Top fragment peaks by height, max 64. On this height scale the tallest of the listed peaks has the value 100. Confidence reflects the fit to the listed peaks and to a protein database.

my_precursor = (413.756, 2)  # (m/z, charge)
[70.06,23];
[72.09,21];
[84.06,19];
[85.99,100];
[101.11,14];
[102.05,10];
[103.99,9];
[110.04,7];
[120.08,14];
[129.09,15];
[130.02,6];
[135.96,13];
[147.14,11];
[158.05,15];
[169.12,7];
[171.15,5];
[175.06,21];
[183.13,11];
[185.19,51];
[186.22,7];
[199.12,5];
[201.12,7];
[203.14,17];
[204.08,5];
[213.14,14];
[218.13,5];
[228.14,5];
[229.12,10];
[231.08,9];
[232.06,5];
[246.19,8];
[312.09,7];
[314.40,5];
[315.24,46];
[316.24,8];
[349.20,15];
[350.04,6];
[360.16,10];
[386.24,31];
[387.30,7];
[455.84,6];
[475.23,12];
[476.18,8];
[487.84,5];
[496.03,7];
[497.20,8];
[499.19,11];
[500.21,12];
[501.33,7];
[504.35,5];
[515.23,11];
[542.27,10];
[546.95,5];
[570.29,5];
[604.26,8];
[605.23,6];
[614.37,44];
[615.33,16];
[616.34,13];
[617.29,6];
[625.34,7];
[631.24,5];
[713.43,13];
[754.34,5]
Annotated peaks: y1 147.14, y2 218.13, y3 315.24, y4 386.24, y5 515.23, y6 614.37, y7 713.43, b2 213.14, y1-18 129.09, y2-17 201.12, y5-18 497.20, a2 185.19, imm P 70.06, imm V 72.09, y4 isotope 387.30, y6 isotope 615.33
Leading candidate: IVVEAPAK
Confidence in the match: high
Chemical formula: C38H67N9O11 | Source protein: Origin recognition complex subunit 6 (ORC6, Q9Y5N6) | Position in protein: 203-210 | Organism: Homo sapiens

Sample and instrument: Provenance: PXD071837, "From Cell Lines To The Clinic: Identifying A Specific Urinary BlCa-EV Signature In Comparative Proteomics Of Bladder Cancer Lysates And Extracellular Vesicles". The sample under study is from Homo sapiens. Proteolytic enzyme: trypsin. Acquired on Orbitrap Eclipse with HCD. Low-resolution MS/MS; allow 0.5 m/z on fragment masses.